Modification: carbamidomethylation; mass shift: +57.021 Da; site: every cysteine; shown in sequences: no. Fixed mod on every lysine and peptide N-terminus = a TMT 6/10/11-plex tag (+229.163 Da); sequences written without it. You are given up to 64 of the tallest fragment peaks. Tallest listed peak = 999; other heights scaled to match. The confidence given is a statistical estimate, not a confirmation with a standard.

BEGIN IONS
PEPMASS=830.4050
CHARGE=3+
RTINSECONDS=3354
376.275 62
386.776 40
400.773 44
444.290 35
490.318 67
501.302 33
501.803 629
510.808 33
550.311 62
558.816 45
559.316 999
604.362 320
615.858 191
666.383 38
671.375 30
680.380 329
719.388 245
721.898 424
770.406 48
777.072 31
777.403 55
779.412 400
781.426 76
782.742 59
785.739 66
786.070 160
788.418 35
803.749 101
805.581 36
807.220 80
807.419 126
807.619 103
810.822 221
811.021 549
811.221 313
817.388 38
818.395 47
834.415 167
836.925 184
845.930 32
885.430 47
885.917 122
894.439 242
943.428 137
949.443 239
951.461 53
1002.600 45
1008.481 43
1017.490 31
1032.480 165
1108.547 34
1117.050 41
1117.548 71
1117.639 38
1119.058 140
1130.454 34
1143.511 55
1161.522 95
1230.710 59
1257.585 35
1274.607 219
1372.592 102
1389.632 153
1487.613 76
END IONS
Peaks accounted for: {"376.275": "y1", "490.318": "y2", "604.362": "y3", "719.388": "y4", "834.415": "y5", "949.443": "y6", "1130.454": "y7", "1372.592": "y9", "1487.613": "y10", "400.773": "b3++", "444.290": "b4++", "1002.600": "b5", "501.803": "b5++", "559.316": "b6++", "1230.710": "b7", "615.858": "b7++", "680.380": "b8++", "885.917": "b11++", "943.428": "b12++", "817.388": "y5-NH3", "1032.480": "y7-H3PO4", "1161.522": "y8-H3PO4", "1274.607": "y9-H3PO4", "1389.632": "y10-H3PO4", "550.311": "b6-H2O++", "671.375": "b8-H2O++", "721.898": "b9-H3PO4++", "779.412": "b10-H3PO4++", "836.925": "b11-H3PO4++", "894.439": "b12-H3PO4++", "951.461": "b13-H3PO4++", "1008.481": "b14-H3PO4++"}
Candidate peptides:
1) KNVSDDIET(+79.97)DDDNNK, near certain, 99%
Formula: C91[13C]12H169N23[15N]3O42P
Mass error: -0.3 ppm
Intensity explained: 68%
Backbone bonds with an ion: 12 of 14
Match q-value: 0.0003
Protein: VAC14 domain-containing protein, putative (PF3D7_1225700, Q8I5G0)
Location: 123-137
Order taken from the database: K1-V3

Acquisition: Derived from Plasmodium falciparum 3D7. Conditions of this sample: strain: 3D7 DiCre PP7-HA:loxP; material: schizonts (saponin-lysed parasite pellet); medium: RPMI 1640 with Albumax II in human erythrocytes; extract: SMOAC phosphopeptide enrichment, basic reversed-phase fractionation; tmt channels: vehicle (DMSO) vs rapamycin-induced PP7 disruption, 5 each; fraction: fraction 4. Proteolytic enzyme: trypsin. Note that the data were acquired on Orbitrap Eclipse with CID fragmentation.